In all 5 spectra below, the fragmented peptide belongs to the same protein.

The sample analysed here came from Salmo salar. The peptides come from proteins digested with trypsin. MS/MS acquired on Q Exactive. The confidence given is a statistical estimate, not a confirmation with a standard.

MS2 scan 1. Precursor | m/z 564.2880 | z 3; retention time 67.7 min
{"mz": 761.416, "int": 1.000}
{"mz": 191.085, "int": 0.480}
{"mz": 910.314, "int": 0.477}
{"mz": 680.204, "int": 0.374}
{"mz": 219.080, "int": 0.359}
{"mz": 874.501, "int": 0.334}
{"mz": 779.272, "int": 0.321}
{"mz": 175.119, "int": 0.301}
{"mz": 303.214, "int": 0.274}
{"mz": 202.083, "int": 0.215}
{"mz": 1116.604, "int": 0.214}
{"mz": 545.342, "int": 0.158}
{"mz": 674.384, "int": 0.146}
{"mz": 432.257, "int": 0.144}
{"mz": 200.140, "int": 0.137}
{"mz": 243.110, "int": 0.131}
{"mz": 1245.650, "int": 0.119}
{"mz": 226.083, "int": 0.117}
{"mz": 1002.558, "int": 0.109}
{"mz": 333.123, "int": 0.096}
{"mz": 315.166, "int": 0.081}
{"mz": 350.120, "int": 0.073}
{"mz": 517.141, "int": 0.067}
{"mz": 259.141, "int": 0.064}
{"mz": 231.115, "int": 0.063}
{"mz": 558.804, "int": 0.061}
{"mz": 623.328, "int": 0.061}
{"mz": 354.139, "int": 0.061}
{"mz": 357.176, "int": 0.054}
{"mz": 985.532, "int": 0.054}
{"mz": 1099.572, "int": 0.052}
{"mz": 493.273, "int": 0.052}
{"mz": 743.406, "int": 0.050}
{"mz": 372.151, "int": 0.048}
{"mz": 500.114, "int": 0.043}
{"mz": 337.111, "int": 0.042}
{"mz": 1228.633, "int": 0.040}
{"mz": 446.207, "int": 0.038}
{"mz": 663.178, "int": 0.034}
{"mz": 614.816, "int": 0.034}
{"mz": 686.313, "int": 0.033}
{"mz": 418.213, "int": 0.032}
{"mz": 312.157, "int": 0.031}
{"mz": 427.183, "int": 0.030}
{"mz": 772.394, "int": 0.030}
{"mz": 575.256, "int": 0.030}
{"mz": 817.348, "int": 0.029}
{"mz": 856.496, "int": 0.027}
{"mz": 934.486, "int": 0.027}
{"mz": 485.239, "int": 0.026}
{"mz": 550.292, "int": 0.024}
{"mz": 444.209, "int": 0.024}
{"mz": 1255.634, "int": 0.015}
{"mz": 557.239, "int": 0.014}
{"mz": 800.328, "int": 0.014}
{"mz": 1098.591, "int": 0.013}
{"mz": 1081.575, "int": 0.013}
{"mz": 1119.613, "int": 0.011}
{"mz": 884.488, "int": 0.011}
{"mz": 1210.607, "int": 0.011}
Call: MSNLENQISEIEKR
Probability correct: 99%
Assigned peaks: y6 761.42, a2 191.09, b2 219.08, y7 874.50, y1 175.12, y2 303.21, internal-SN 202.08, y9 1116.60, y4 545.34, y5 674.38, y3 432.26, internal-NQ 243.11, y10 1245.65, y8 1002.56, b3 333.12, internal-SNL 315.17, y9++ 558.80, y10++ 623.33, internal-ENQ-H2O 354.14, internal-NLE 357.18, y8-NH3 985.53, y9-NH3 1099.57, y8-NH3++ 493.27, y6-H2O 743.41, internal-ENQ 372.15, b4 446.21, y10-NH3++ 614.82, a4 418.21, b5 575.26, b7 817.35, y7-H2O 856.50, internal-LENQ 485.24, y9-NH3++ 550.29, internal-SNLE 444.21, b5-H2O 557.24, b7-NH3 800.33, y9-H2O 1098.59

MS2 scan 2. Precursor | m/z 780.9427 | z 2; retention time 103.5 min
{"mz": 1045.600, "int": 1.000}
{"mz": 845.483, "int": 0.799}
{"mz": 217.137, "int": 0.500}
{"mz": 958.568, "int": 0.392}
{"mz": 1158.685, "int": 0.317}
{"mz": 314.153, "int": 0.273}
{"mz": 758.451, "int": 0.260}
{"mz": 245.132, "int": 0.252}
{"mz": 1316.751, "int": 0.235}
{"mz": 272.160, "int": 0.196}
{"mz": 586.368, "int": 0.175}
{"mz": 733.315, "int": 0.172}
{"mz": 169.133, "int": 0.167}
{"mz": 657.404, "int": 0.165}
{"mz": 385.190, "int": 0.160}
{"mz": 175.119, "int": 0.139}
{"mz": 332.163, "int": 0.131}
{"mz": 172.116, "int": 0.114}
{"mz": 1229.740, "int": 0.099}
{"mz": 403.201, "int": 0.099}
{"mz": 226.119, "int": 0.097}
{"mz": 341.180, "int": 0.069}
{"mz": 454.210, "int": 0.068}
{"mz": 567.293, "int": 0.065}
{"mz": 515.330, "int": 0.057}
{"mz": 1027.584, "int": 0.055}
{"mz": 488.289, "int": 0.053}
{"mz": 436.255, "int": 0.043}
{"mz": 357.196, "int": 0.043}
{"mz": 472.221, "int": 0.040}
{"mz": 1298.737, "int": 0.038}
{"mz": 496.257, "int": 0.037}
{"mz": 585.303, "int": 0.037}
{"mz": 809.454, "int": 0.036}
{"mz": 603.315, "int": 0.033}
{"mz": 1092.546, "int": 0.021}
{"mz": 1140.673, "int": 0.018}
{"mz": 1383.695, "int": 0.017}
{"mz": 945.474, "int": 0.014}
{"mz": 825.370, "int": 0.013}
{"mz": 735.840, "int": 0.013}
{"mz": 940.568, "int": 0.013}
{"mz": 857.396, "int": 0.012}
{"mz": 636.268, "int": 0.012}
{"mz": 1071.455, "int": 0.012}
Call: MLSALSLSTAAQIVR
Probability correct: 99%
Assigned peaks: y10 1045.60, y8 845.48, a2 217.14, y9 958.57, y11 1158.69, b3-H2O 314.15, y7 758.45, b2 245.13, y13 1316.75, internal-LSA 272.16, y5 586.37, y6 657.40, b4-H2O 385.19, y1 175.12, b3 332.16, b4 403.20, y4 515.33, y10-H2O 1027.58, y13-H2O 1298.74, b6-H2O 585.30, b6 603.32, y11-H2O 1140.67

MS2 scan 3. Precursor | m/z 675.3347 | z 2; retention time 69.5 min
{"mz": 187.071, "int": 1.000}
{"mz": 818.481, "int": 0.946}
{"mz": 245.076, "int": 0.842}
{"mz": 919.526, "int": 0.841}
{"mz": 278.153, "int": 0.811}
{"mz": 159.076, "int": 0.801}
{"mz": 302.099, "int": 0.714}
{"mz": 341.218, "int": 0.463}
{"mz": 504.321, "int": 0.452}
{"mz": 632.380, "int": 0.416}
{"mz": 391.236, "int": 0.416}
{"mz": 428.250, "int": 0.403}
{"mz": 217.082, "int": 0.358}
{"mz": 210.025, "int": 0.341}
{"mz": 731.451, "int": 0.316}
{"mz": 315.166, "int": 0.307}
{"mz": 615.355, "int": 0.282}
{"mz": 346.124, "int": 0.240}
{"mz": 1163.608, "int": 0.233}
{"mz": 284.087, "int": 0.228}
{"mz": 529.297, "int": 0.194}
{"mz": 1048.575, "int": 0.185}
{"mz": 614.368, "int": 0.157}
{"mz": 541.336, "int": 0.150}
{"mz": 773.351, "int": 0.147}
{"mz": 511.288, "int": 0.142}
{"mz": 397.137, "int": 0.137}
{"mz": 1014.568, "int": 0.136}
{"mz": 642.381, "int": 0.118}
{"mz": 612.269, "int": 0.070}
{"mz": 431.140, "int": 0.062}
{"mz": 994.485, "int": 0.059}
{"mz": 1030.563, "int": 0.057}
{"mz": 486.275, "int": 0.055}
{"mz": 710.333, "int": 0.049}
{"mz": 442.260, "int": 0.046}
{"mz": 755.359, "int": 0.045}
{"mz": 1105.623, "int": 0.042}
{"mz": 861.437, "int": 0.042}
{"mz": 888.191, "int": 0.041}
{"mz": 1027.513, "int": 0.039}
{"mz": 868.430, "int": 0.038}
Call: GEDETSVQLIMK
Probability correct: 99%
Assigned peaks: b2 187.07, y7 818.48, internal-ED 245.08, y8 919.53, y2 278.15, a2 159.08, b3 302.10, internal-VQL 341.22, y4 504.32, y5 632.38, y3 391.24, internal-SVQL 428.25, internal-ED-CO 217.08, y6 731.45, internal-SVQ 315.17, y5-NH3 615.36, internal-DET 346.12, y10 1163.61, b3-H2O 284.09, y9 1048.58, b4 431.14, y9-H2O 1030.56, internal-QLIM 486.28

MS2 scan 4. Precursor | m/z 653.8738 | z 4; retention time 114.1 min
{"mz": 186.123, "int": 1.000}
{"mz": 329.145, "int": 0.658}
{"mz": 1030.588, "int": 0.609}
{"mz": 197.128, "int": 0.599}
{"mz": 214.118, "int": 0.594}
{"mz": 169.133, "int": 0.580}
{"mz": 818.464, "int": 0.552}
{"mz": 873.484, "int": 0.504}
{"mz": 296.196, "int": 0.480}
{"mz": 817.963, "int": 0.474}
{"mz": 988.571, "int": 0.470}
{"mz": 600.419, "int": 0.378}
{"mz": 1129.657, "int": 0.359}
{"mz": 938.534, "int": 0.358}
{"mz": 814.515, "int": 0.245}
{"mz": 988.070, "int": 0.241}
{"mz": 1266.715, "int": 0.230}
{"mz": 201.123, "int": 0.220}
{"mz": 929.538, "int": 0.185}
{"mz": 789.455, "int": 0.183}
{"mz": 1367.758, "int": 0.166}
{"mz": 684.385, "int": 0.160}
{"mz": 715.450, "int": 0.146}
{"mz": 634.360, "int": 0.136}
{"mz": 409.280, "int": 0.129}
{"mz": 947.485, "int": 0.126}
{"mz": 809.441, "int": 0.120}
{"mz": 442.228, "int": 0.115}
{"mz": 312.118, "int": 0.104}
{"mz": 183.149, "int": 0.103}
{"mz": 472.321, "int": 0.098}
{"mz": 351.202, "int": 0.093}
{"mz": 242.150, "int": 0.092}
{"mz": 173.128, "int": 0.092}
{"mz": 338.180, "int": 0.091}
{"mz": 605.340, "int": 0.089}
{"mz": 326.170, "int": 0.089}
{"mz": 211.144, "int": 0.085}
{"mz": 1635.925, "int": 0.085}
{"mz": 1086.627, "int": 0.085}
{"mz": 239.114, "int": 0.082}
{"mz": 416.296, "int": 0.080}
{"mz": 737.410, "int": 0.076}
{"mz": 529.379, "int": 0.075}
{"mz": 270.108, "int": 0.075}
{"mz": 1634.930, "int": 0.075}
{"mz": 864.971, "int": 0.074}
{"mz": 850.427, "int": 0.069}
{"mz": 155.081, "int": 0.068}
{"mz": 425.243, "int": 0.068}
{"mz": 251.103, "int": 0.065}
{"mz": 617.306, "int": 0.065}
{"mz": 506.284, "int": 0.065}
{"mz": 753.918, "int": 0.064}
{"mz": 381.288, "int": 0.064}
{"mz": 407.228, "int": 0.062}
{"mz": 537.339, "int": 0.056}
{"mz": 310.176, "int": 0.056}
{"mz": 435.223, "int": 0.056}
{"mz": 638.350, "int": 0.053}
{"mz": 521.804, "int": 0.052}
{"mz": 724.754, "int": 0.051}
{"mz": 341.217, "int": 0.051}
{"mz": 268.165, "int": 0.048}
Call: NVDLPVVLQGPITHVTDVDAILRK
Probability correct: 99%
Assigned peaks: a2 186.12, b3 329.15, y9 1030.59, internal-PV 197.13, b2 214.12, internal-PV-CO 169.13, y15++ isotope 818.46, y16-NH3++ 873.48, internal-PVV 296.20, y15++ 817.96, y18++ isotope 988.57, y5 600.42, y10 1129.66, y17++ 938.53, y7 814.52, y18++ 988.07, y11 1266.72, internal-VT 201.12, y8 929.54, y14++ 789.46, y12 1367.76, y12++ 684.39, y6 715.45, internal-LPVV 409.28, b4 442.23, b3-NH3 312.12, internal-LP-CO 183.15, internal-LQ 242.15, internal-VT-CO 173.13, internal-THV 338.18, internal-DLP 326.17, internal-LP 211.14, y15 isotope 1635.93, internal-TH 239.11, y3 416.30, b7 737.41, y4 529.38, y15 1634.93, internal-GP 155.08, internal-PVVLQ 537.34, b6 638.35, internal-VLQ 341.22, internal-GPI 268.17

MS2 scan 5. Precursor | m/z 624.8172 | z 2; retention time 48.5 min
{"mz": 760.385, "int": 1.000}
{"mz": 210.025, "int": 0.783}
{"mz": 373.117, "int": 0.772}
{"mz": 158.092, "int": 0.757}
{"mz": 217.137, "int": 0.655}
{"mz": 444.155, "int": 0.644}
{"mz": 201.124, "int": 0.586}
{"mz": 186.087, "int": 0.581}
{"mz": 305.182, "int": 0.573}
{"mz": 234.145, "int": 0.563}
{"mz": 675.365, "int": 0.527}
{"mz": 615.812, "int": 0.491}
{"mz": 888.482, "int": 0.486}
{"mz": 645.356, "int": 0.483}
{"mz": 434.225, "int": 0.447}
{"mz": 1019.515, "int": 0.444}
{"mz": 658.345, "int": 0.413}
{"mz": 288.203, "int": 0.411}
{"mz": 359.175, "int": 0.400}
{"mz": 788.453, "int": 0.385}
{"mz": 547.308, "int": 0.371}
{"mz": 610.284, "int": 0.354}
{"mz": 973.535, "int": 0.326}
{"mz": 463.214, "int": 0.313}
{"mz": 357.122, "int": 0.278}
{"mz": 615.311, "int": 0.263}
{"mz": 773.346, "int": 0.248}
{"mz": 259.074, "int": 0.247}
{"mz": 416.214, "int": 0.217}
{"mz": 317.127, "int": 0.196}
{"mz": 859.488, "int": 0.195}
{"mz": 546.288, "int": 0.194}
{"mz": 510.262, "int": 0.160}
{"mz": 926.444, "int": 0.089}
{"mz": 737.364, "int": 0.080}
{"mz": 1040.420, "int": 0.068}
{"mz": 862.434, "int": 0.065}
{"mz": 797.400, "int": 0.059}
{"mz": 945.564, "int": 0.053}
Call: QM[Oxidation]NAIQIEASK
Probability correct: 99%
Assigned peaks: b3-NH3 373.12, internal-NA-CO 158.09, b4-NH3 444.16, internal-NA 186.09, y3 305.18, y2 234.15, y6 675.37, precursor-H2O++ 615.81, y4 434.23, y6-NH3 658.35, y7 788.45, y5 547.31, y9 973.54, b2-NH3 259.07, y4-H2O 416.21, y8 859.49, b8-H2O 926.44, b7-H2O 797.40

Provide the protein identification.
Leucine-rich repeat-containing protein DDB_G0290503 isoform X1 (LOC106569441, A0ABM3CUI0).